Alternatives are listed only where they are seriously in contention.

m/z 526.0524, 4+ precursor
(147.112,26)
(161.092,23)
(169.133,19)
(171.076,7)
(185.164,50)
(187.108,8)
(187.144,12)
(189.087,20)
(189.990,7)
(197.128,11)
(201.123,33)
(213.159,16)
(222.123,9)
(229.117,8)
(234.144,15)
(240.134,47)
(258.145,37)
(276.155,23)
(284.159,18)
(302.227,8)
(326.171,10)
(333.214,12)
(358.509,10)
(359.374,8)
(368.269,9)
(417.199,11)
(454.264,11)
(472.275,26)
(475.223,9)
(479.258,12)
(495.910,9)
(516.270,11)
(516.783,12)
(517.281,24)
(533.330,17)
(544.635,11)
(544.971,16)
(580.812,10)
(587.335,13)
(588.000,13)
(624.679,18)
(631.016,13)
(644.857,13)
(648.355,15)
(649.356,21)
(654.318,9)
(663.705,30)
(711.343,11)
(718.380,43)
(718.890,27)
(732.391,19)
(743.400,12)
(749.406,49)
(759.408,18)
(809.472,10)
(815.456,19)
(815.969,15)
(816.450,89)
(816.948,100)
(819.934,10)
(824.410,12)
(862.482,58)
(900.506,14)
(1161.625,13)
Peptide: IVEKPVHVDRPVPYPVEK
How sure: fairly confident
Other possibilities: -
Mods: none
Molecular formula: C98H157N25O26
Mass error: +3.5 ppm
Bonds covered: 8 of 17
From protein: Zinc finger protein 512B-like (LOC108254399, A0A1S4ERT1)
Organism: Diaphorina citri
Precursor neutral mass: 2100.180 Da
Order not fixed by the main ion series: I1-V2, E3-K4, P5-V6, H7-R10, P11-V12, P13-Y14, P15-V16
Fragment annotation: 147.112 = y1, 185.164 = a2, 213.159 = b2, 258.145 = y2-H2O, 276.155 = y2, 326.171 = int. PVE, 454.264 = y4-H2O, 472.275 = y4, 479.258 = y12^3, 544.635 = y14^3, 544.971 = y14^3 13C, 587.335 = b10^2, 718.380 = y12^2, 732.391 = y6, 759.408 = y13-NH3^2, 815.456 = b14^2, 816.450 = y14^2, 816.948 = y14^2 13C

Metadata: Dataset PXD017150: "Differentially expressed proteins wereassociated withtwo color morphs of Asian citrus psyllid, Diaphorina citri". The material is from Diaphorina citri. The digest was prepared with trypsin. MS used: Q Exactive.